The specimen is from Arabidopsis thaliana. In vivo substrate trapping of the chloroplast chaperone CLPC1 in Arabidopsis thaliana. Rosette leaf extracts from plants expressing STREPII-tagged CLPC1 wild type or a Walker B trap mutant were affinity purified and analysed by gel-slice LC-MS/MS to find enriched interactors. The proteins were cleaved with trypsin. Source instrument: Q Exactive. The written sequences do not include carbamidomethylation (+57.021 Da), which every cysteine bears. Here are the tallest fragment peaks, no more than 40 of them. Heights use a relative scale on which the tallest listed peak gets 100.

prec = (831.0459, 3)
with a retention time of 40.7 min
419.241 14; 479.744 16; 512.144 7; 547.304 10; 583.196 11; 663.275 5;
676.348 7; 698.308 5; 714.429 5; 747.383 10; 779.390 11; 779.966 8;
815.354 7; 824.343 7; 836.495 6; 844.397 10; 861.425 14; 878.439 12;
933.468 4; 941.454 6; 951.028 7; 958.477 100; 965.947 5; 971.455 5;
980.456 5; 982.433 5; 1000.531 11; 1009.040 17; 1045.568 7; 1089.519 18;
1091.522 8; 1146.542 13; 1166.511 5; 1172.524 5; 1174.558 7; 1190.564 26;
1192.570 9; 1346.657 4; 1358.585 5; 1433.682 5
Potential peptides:
- SAAEEALQSFSGVTMPNAEQPFR and an aluminium ion in place of three protons (+23.958 Da), position not fixed by the fragments, probability 0.90
Measured neutral mass: 2490.116 Da
Peak assignments: y3 (419.241) | y4 (547.304) | y5 (676.348) | y6 (747.383) | y7 (861.425) | y8 (958.477) | y8 2+ (479.744) | y9 (1089.519) | y10 (1190.564) | y12 (1346.657) | y13 (1433.682) | b6 (583.196) | b8 (824.343) | y7-NH3 (844.397) | y8-NH3 (941.454)